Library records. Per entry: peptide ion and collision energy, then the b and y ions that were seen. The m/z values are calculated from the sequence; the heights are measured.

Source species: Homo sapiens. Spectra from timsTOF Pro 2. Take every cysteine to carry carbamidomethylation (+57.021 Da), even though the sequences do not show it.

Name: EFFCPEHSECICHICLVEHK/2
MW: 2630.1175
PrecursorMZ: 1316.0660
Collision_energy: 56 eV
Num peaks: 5
277.118 968 b2
413.214 449 y3
785.397 999 y6
1034.404 540 b8
1035.540 632 y8

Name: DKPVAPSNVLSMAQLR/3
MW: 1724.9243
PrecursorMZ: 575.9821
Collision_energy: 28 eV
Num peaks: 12
454.745 666 b9^2
487.299 377 y4
511.287 412 b5
618.339 315 y5
620.324 259 b12^2
695.372 202 b7
705.371 999 y6
741.909 460 y14^2
809.415 539 b8
818.455 53 y7
908.484 250 b9
917.524 399 y8

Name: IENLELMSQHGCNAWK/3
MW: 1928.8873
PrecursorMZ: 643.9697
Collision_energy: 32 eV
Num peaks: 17
243.134 687 b2
357.177 999 b3
470.261 496 b4
518.272 471 y4
609.761 859 y10^2
666.303 197 y11^2
730.824 725 y12^2
735.324 604 y6
787.366 535 y13^2
844.388 668 y14^2
872.383 611 y7
892.398 681 b15^2
908.909 675 y15^2
1000.442 363 y8
1087.474 305 y9
1218.514 936 y10
1331.598 293 y11

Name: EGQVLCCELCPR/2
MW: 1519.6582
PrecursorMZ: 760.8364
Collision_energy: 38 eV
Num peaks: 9
272.172 911 y2
414.198 567 b4
432.202 374 y3
527.282 999 b5
545.286 625 y4
674.329 415 y5
834.360 841 y6
994.390 549 y7
1107.474 240 y8

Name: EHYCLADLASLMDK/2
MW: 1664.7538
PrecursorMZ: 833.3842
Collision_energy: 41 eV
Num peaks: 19
262.140 471 y2
267.109 258 b2
393.180 342 y3
430.172 440 b3
506.264 315 y4
590.203 999 b4
593.296 440 y5
664.333 382 y6
703.287 404 b5
774.324 146 b6
777.417 755 y7
889.351 613 b7
892.444 506 y8
963.482 306 y9
1002.435 284 b8
1076.566 710 y10
1160.504 679 b10
1236.596 338 y11
1399.660 253 y12

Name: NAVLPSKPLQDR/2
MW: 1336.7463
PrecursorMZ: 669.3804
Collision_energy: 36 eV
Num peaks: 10
285.156 326 b3
290.146 109 y2
398.240 637 b4
495.293 344 b5
531.289 239 y4
628.341 999 y5
756.436 141 y6
843.468 199 y7
940.521 532 y8
1053.605 156 y9

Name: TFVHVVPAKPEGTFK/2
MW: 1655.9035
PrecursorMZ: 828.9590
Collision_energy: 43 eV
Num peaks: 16
249.123 400 b2
348.192 414 b3
452.250 876 y4
485.251 597 b4
584.319 488 b5
678.346 306 y6
683.388 591 b6
806.441 232 y7
851.477 291 b8
877.478 129 y8
974.531 999 y9
979.572 170 b9
1073.599 288 y10
1172.667 279 y11
1262.689 203 b12
1309.726 244 y12

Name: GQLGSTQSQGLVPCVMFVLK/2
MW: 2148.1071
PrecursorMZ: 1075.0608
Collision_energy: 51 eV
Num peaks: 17
260.197 999 y2
443.225 356 b5
506.334 478 y4
544.273 469 b6
637.374 591 y5
672.331 455 b7
736.443 497 y6
759.363 642 b8
887.422 230 b9
896.473 277 y7
944.443 403 b10
993.526 741 y8
1057.527 286 b11
1092.594 249 y9
1156.596 389 b12
1262.700 413 y11
1477.791 47 y13

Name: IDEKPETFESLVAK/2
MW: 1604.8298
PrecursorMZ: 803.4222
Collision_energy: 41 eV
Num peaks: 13
317.218 999 y3
358.161 417 b3
486.256 873 b4
517.334 681 y5
583.309 423 b5
712.351 60 b6
793.445 933 y7
813.399 655 b7
894.493 576 y8
1023.536 635 y9
1120.589 728 y10
1176.542 470 b10
1492.753 589 y13

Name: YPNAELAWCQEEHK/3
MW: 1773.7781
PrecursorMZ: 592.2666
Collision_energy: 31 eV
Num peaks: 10
413.214 575 y3
415.677 616 y6^2
542.257 500 y4
544.235 999 y8^2
670.315 449 y5
688.330 358 b6
757.838 807 y12^2
830.346 893 y6
1016.425 308 y7
1087.463 439 y8

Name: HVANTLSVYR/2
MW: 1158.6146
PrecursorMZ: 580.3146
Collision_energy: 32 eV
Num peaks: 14
237.135 227 b2
308.172 131 b3
338.182 164 y2
422.215 149 b4
437.251 142 y3
524.283 189 y4
636.346 39 b6
637.367 160 y5
723.378 97 b7
738.414 262 y6
822.447 121 b8
852.457 253 y7
923.495 999 y8
1022.563 379 y9